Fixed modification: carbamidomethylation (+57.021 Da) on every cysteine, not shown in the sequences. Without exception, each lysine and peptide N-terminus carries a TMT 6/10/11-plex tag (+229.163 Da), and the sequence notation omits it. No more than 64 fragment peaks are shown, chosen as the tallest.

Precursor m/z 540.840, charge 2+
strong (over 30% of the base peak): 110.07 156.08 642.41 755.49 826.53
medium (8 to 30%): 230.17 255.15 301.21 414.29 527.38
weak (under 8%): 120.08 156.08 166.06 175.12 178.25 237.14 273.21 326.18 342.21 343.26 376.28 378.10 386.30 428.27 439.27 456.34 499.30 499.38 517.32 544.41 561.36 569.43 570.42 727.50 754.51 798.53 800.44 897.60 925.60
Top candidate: ALLDLAVH
Chance of being right: 99%
Formula: C47[13C]4H86N11[15N]O13
Calculated monoisotopic mass: 1079.6542 Da
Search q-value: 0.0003
Source protein: Transcriptional regulator, BadM/Rrf2 family (Dhaf_1145, B8G0Y9)
Protein positions: 13-20
Species: Desulfitobacterium hafniense
Measured neutral mass: 1079.665 Da
Peptide ends: one end was not made by the enzyme
Peak assignments:
156.08	y1+
255.15	y2+
326.18	y3+
439.27	y4+
301.21	b1+
414.29	b2+
527.38	b3+
642.41	b4+
755.49	b5+
826.53	b6+
925.60	b7+
237.14	y2-H2O+
273.21	a1+
386.30	a2+
499.38	a3+
727.50	a5+
798.53	a6+
897.60	a7+
342.21	int. LLD
110.07	immonium H
230.17	whole tag

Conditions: The sample is from Desulfitobacterium hafniense DCB-2. Recorded for this sample: strain: DCB-2; material: cells; extract: OFF-Gel peptide fraction; fraction: 04. Enzyme used for proteolysis: trypsin. Spectra were recorded on Orbitrap Fusion Lumos using HCD fragmentation.